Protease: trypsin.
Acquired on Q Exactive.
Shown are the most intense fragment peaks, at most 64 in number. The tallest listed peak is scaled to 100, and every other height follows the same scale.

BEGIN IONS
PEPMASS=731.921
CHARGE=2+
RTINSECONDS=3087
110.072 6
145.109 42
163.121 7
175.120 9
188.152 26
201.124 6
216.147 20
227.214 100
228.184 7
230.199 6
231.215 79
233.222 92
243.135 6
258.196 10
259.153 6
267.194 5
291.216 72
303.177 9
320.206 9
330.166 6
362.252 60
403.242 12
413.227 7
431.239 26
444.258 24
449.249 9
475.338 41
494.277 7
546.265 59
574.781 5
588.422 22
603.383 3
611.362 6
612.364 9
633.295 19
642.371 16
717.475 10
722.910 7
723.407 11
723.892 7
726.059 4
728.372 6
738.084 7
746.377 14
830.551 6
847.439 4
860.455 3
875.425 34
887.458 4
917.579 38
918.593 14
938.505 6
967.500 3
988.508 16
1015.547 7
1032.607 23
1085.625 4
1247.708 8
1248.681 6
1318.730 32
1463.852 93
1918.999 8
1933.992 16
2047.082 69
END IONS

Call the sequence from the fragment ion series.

Precursor neutral mass is 1461.827 Da (m/z 731.921, charge state 2+).

y ladder as read from the C-terminus, with water plus a proton (19.018) as the base:
y1 291.216: +272.198 = K(+144.10)
y2 362.252: +71.036 = A
y3 475.338: +113.086 = L/I
y4 588.422: +113.084 = L/I
y6 830.551: +242.129 = a gap, perhaps E + L/I
y7 917.579: +87.028 = S
y8 1032.607: +115.028 = possibly D
y10 1247.708: +215.101 = a gap, perhaps N + T, or Q + S
The whole peptide (MH+) lies 215.13 above the last y ion, matching A with the terminal +144.10

Take a proton (1.007) as the start and read the b series from the N-terminus:
b1 216.147: +215.140 = A with the terminal +144.10
b2 303.177: +87.030 = S
b3 431.239: +128.062 = Q
b4 546.265: +115.026 = possibly D
b5 633.295: +87.030 = S
b6 746.377: +113.082 = L/I
b7 875.425: +129.048 = E
b8 988.508: +113.083 = L/I
Between the last b ion and the whole peptide (MH+ - H2O): 456.32 = unidentified residues

That gives (itraq4)-ASQ(115.026 Da)SLELLAK(itraq4); these steps do not settle the rest. L stands for leucine or isoleucine, which have the same mass.

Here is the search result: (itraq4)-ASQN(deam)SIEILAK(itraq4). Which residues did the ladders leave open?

115.026 Da is N(deam), whose residues add up to 115.027.
Whole peptide: calculated 1461.828 Da, measured 1461.827.

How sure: 99%
Ion assignments: 145.109 -> cleaved tag; 188.152 -> a(1)+; 201.124 -> int. SI; 216.147 -> b(1)+; 243.135 -> int. IE; 291.216 -> y(1)+; 303.177 -> b(2)+; 330.166 -> int. SIE; 362.252 -> y(2)+; 403.242 -> a(3)+; 413.227 -> b(3)-H2O+; 431.239 -> b(3)+; 475.338 -> y(3)+; 546.265 -> b(4)+; 588.422 -> y(4)+; 633.295 -> b(5)+; 722.910 -> precursor-H2O++; 723.407 -> precursor-NH3++; 728.372 -> b(6)-H2O+; 746.377 -> b(6)+; 830.551 -> y(6)+; 875.425 -> b(7)+; 917.579 -> y(7)+; 988.508 -> b(8)+; 1032.607 -> y(8)+; 1247.708 -> y(10)+